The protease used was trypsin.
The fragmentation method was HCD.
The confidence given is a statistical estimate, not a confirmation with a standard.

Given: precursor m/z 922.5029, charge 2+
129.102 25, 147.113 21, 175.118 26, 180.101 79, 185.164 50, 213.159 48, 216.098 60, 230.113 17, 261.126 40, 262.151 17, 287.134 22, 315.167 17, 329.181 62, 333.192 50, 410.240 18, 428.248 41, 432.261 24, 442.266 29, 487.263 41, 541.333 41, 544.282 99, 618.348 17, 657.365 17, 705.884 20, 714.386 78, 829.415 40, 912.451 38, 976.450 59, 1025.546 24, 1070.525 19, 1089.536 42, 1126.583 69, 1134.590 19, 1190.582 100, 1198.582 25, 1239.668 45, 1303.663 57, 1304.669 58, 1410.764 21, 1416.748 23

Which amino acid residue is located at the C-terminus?
Residue: arginine (R).

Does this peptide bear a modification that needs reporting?
Affirmative: oxidation on M9.

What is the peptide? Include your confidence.
* IVSQLLTLM[+15.9949]DGLGPQSR - secure

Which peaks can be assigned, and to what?
175.118 -> y1+ | 185.164 -> a2+ | 213.159 -> b2+ | 216.098 -> internal-SQ | 261.126 -> internal-LM[+15.9949] | 262.151 -> y2+ | 315.167 -> internal-VSQ | 329.181 -> internal-SQL | 410.240 -> b4-H2O+ | 428.248 -> b4+ | 442.266 -> internal-SQLL | 487.263 -> y4+ | 541.333 -> b5+ | 544.282 -> y5+ | 657.365 -> y6+ | 714.386 -> y7+ | 829.415 -> y8+ | 912.451 -> y9-CH4SO+ | 976.450 -> y9+ | 1089.536 -> y10+ | 1126.583 -> y11-CH4SO+ | 1190.582 -> y11+ | 1239.668 -> y12-CH4SO+ | 1303.663 -> y12+ | 1304.669 -> y12+ 13C | 1416.748 -> y13+

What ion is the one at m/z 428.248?
What appears at m/z 428.248 is b4+, namely the first 4 residues (IVSQ), charge 1+.

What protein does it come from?
Vesicle-fusing ATPase (PANT1444_LOCUS8170, A0A7S0HIX5, Phaeocystis antarctica), residues 317 to 333.